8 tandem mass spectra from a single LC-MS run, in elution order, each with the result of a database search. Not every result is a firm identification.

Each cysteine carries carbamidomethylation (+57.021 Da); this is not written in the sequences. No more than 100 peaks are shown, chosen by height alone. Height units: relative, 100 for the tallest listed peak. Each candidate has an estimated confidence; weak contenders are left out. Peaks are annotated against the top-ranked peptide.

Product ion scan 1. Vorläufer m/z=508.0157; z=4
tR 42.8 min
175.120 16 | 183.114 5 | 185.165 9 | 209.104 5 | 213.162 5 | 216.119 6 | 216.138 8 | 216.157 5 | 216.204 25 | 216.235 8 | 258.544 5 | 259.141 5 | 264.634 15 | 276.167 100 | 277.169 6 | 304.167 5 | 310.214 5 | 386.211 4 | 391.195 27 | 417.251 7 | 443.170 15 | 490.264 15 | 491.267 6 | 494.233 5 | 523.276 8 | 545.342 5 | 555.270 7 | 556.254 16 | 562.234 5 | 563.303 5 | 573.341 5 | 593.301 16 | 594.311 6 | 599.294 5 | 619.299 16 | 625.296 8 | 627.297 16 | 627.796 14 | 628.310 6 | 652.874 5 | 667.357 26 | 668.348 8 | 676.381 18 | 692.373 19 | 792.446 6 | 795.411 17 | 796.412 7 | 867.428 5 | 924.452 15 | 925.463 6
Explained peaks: y3 +NRK (417.251), y5 +SY (667.357), y6 +Q (795.411), y7 +E (924.452), y9 2+ +NA (555.270), y11 2+ +GS (627.297), b5 (563.303), b6 +L (676.381), internal FVG (304.167), y11 2+ M+1 (627.796), y6 M+1 (796.412), y7 M+1 (925.463)
Likeliest peptide: MKFVGLVGSNAEQSYNRK via the M+1 peak
Probability: 0.90

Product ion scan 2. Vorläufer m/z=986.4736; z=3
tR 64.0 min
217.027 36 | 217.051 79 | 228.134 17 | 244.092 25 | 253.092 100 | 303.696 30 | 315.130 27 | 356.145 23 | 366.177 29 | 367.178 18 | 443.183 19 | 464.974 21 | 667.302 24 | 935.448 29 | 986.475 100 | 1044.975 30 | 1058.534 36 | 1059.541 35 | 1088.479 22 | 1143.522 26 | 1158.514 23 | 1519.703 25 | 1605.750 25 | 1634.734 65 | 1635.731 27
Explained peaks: y9 (935.448), y11 +AH (1143.522), y14 +YVN (1519.703), y15 +N[Deamidated] (1634.734), y19 2+ (1044.975), y20 2+ +S (1088.479), prec 3+ (986.475), internal NEA (315.130), internal PEE (356.145), internal QANE (443.183), y15 M+1 (1635.731)
Likeliest peptide: LAINEAGISPEEVN[Deamidated]YVNAHGTSTQANEK
Probability: 0.50
Other candidates: LAINEAGISPEEVNYVN[Deamidated]AHGTSTQANEK, 0.10

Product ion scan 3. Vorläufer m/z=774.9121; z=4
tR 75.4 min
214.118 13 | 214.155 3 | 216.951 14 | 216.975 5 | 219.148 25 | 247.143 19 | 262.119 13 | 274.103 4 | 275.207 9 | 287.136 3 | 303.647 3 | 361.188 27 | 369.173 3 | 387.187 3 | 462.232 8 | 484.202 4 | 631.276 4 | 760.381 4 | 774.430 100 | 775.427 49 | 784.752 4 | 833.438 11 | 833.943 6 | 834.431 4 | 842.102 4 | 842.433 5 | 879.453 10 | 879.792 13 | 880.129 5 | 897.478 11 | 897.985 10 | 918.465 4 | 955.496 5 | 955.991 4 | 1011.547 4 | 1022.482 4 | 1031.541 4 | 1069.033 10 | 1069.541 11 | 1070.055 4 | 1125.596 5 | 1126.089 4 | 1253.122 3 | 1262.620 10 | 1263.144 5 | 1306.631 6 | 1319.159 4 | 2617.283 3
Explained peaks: y2 +KK (275.207), y14 2+ (833.438), y15 2+ +K (897.478), y17 2+ +LD (1011.547), y19 2+ +ID (1125.596), y23 3+ (879.453), b2 +VF (247.143), b3 +N (361.188), y22-H2O 2+ (1253.122), b19-NH3 2+ (1022.482), a2 (219.148), internal NV (214.118), internal FN (262.119), internal GDT (274.103), internal LGDT (387.187), internal PFAEDA (631.276), y14 2+ M+1 (833.943), y23 3+ M+1 (879.792), y23 3+ M+2 (880.129), y15 2+ M+1 (897.985), y19 2+ M+1 (1126.089)
Likeliest peptide: VFNVLGDTIDLDKPFAEDAERQPIHKK via the M+1 peak
Probability: 0.90

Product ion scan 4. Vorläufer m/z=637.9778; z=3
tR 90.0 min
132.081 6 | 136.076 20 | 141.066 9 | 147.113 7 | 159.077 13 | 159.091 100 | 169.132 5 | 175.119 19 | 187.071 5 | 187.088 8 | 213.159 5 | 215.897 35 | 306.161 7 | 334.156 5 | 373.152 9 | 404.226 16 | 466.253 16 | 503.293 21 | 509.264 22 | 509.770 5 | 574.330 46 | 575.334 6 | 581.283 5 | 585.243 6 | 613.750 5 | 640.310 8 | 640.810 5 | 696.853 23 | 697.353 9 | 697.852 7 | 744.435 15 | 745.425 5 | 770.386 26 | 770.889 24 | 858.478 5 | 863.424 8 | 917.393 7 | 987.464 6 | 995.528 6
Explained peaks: y1 +R (175.119), y4 +TGA (404.226), y5 +V (503.293), y6 +A (574.330), y8 +GI (744.435), y9 +N (858.478), y10 +H (995.528), y12 2+ +FD[Cation:Na] (640.310), y13 2+ +L (696.853), y14 2+ +F (770.386), y15 2+ +W (863.424), b2 +GE (187.071), b3 +W (373.152), a2 (159.077), internal WF-CO (306.161), internal WF (334.156), imm(W) (159.091), y6 M+1 (575.334), y12 2+ M+1 (640.810), y13 2+ M+1 (697.353), y13 2+ M+2 (697.852), y14 2+ M+1 (770.889)
Likeliest peptide: GEWFLFDHNGIAVTGAR with a sodium ion in place of a proton (+21.982 Da); the site is not settled
Probability: 0.90

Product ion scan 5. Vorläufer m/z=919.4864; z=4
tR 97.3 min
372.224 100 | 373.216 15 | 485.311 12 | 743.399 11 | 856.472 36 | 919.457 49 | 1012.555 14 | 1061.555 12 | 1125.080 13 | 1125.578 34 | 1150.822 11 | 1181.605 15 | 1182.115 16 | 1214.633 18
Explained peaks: y3 +PQK (372.224), y6 +Q[Deamidated]EI (743.399), y7 +I (856.472), y9 +GV (1012.555), y11 +DS (1214.633), b4 (485.311), b21 2+ (1125.080), b22 2+ +L (1181.605), b21 2+ M+1 (1125.578), b22 2+ M+1 (1182.115)
Likeliest peptide: IKKDPSTAADVFSLPHDQLGQLVDSGVIQ[Deamidated]EIPQK
Probability: 0.55

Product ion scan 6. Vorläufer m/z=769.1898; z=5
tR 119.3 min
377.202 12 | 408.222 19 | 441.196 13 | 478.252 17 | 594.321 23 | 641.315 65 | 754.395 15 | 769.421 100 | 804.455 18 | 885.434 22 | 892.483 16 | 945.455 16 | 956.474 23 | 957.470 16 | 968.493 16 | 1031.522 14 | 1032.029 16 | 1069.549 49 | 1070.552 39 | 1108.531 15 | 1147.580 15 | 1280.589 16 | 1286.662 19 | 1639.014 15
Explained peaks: y3 +ETK (377.202), y4 +T (478.252), y5 +Y (641.315), y6 +I (754.395), y7 +M (885.434), y8 +A (956.474), y9 +L (1069.549), b10 2+ (594.321), y8 M+1 (957.470), y9 M+1 (1070.552)
Likeliest peptide: VLAYRPMVQEVLDENDTKTNEN[Deamidated]LVLAMIYTETK
Probability: 0.30
Other candidates: VLAYRPMVQEVLDENDTKTN[Deamidated]ENLVLAMIYTETK, 0.25; VLAYRPMVQEVLDEN[Deamidated]DTKTNENLVLAMIYTETK, 0.25; VLAYRPMVQEVLDENDTKTNENLVLAMIYTETK via the M+1 peak, 0.10

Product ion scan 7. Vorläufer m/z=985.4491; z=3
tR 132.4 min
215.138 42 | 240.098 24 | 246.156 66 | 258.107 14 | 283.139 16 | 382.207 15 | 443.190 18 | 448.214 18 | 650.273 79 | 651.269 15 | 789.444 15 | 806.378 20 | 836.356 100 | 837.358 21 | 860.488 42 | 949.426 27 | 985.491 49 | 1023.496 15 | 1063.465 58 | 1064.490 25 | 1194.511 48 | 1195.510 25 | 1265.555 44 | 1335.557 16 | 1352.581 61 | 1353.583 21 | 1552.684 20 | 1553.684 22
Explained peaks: y2 +AR (246.156), y4 +SD (448.214), y6 +SD (650.273), y7 +W (836.356), y8 +L (949.426), y9 +N (1063.465), y10 +M (1194.511), y11 +A (1265.555), y12 +S (1352.581), b2 +EQ (258.107), b4 +AN (443.190), y12-NH3 (1335.557), b2-H2O (240.098), b8-H2O (806.378), internal ANP (283.139), internal PANV (382.207), y7 M+1 (837.358), y10 M+1 (1195.510), y12 M+1 (1353.583)
Likeliest peptide: EQANPANVTVSDDFLSAMNLWSDSDAR via the M+1 peak
Probability: 0.90

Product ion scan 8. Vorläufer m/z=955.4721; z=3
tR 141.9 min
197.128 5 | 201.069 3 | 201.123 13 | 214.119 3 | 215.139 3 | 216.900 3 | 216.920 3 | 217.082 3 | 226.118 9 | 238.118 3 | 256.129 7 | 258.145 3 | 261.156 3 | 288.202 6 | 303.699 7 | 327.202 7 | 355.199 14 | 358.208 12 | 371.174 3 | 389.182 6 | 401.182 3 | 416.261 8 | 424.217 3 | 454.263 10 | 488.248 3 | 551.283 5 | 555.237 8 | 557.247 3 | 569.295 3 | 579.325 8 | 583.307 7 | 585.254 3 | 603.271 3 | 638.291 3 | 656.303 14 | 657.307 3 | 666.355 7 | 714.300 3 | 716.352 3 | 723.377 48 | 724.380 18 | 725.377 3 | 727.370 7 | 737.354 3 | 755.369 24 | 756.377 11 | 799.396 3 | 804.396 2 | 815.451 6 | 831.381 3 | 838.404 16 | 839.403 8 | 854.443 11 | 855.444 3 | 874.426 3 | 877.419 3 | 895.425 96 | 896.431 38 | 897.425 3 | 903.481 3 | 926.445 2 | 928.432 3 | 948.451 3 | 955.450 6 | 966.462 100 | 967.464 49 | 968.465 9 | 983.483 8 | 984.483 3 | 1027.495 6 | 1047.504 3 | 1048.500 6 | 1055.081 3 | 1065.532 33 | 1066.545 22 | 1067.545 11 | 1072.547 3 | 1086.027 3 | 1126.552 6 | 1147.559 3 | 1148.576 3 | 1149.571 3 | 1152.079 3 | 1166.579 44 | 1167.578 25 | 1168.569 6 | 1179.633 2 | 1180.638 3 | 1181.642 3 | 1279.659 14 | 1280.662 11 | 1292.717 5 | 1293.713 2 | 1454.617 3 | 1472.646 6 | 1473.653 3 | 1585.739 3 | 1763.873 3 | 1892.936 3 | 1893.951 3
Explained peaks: y5 (666.355), b8 (874.426), b16 2+ (928.432)
Likeliest peptide: LRESTDTAISYFVPN[Deamidated]CPVFREAYK
Probability: 0.35
Other candidates: LRESTDTAISYFVPNCPVFREAYK via the M+1 peak, 0.15

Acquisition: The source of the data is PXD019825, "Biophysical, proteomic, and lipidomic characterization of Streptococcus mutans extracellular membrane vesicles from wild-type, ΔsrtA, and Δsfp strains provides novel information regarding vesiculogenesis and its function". Sample from Streptococcus mutans serotype C. The proteins underwent trypsin digestion. The measurements were made on Q Exactive HF.